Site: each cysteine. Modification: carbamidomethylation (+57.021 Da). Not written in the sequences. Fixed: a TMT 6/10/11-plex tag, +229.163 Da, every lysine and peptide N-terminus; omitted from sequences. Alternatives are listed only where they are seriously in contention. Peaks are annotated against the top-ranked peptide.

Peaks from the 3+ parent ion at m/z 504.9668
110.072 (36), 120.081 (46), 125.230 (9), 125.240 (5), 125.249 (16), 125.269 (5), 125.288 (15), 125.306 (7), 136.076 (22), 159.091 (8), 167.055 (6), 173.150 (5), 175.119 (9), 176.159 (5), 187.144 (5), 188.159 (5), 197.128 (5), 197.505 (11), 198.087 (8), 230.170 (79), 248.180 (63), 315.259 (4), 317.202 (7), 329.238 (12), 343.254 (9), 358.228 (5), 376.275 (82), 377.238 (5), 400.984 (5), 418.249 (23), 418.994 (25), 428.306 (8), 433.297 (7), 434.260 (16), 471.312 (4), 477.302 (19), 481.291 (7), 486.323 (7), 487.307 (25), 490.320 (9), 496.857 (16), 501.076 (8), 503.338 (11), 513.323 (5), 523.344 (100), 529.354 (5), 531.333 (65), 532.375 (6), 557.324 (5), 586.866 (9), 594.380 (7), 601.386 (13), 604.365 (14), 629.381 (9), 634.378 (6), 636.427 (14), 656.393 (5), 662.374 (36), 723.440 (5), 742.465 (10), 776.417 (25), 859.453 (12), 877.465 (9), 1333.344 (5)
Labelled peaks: 376.275 y1, 523.344 y2, 636.427 y3, 317.202 b1, 418.249 b2, 531.333 b3, 662.374 b4, 776.417 b5, 877.465 b6, 513.323 b3-H2O, 859.453 b6-H2O, 503.338 a3, 634.378 a4, 120.081 immonium F, 230.170 cleaved tag
Suggested sequence: STLMNTLFK
Reliability: 99%
Monoisotopic mass: 1511.8787 Da; Mass error: -0.1 ppm; Share of listed intensity explained: 50%; Bond coverage: 8 of 8; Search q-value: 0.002; Observed mass: 1511.879 Da; Residues whose order the peaks leave open: none

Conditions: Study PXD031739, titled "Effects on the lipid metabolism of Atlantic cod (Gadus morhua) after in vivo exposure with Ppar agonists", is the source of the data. organism=Gadus morhua. The sample: material: liver. Digested with trypsin. Setup: Q Exactive, HCD.